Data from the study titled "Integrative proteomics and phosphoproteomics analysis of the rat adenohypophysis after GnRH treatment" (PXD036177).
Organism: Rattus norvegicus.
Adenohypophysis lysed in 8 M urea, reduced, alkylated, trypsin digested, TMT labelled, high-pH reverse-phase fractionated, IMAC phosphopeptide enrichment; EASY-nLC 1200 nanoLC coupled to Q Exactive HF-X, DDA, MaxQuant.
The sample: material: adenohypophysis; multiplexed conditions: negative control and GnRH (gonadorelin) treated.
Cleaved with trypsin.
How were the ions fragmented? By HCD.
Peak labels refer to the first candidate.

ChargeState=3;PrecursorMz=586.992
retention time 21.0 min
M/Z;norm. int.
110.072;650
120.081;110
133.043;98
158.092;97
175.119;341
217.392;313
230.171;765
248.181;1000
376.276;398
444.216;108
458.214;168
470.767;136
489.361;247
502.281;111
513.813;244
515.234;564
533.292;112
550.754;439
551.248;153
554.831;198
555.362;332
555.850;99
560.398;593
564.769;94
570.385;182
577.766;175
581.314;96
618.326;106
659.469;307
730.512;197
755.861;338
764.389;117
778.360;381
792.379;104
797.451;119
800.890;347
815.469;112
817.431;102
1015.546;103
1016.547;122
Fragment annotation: cleaved tag = 230.17, immonium H = 110.07, y3 = 560.40, b7++ = 515.23, b8++ = 550.75, y1 = 376.28, b5 = 778.36, y4 = 659.47, y2 = 489.36, b6++ = 458.21, b4 = 618.33, immonium C(cam) = 133.04, parent-NH3+++ = 581.31
Proposed peptides:
1. (+229.16)-ETSAC(+57.02)HNAVALK(+229.16) 99%
Mods: a TMT 6/10/11-plex tag on the N-terminus, carbamidomethylation on C5 and a TMT 6/10/11-plex tag on K12
Chemical formula: C69[13C]8H129N19[15N]2O23S
Calculated mass: 1757.9500 Da
Bonds covered: 8 of 11
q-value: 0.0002
Protein: A-kinase anchor protein SPHKAP (Sphkap, P0C6C0)
Protein positions: 1387-1398
Order not shown by the fragments: E1-A4